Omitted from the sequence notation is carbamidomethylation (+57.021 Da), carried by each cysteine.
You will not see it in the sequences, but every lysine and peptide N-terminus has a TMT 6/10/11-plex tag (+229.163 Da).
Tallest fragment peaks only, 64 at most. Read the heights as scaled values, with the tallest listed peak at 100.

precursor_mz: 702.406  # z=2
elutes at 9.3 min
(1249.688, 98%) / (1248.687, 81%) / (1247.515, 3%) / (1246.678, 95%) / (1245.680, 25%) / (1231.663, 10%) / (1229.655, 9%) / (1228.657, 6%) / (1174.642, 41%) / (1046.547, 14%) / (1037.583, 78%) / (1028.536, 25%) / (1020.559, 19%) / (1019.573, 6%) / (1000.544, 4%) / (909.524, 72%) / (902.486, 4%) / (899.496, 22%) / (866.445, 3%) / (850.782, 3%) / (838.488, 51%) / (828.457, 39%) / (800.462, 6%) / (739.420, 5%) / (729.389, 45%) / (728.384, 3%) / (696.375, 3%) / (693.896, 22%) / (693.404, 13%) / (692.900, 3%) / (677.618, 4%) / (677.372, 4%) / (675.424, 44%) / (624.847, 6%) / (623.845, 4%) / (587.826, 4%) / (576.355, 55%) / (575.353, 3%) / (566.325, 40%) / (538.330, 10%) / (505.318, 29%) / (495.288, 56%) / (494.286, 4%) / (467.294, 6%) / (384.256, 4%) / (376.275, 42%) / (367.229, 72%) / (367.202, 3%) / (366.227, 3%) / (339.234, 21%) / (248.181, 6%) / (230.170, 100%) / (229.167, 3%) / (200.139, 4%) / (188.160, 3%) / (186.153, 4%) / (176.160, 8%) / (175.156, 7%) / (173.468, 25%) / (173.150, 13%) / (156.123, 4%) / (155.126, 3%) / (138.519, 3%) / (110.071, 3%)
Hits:
1) HQAYVAEK, probability 99%
Chemical formula: C58[13C]8H104N14[15N]2O17
Monoisotopic mass: 1402.7974 Da
Cleavages seen: 7 of 7
From protein: Fructose-bisphosphate aldolase (CTHT_0050360, G0SD09)
Species: Chaetomium thermophilum
Annotation: 110.071 is immonium H | 230.170 is cleaved tag | 339.234 is a1 | 367.229 is b1 | 376.275 is y1 | 467.294 is a2 | 495.288 is b2 | 505.318 is y2 | 538.330 is a3 | 566.325 is b3 | 576.355 is y3 | 675.424 is y4 | 693.404 is precursor-18^2 | 693.896 is precursor-17^2 | 729.389 is b4 | 800.462 is a5 | 828.457 is b5 | 838.488 is y5 | 899.496 is b6 | 909.524 is y6 | 1000.544 is a7 | 1019.573 is y7-18 | 1020.559 is y7-17 | 1028.536 is b7 | 1037.583 is y7

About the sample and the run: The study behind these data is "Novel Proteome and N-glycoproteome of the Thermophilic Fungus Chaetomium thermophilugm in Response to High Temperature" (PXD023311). The sample was taken from Thermochaetoides thermophila. Mycelium ground in liquid nitrogen, phenol extraction, trypsin digestion, TMT-10plex labelling, high-pH reversed-phase fractionation; HILIC glycopeptide enrichment with PNGase F deglycosylation; nanoLC-MS/MS data-dependent acquisition on Orbitrap. For digestion, trypsin was used. The peptide ions were fragmented by HCD; the mass spectrometer was Q Exactive Plus.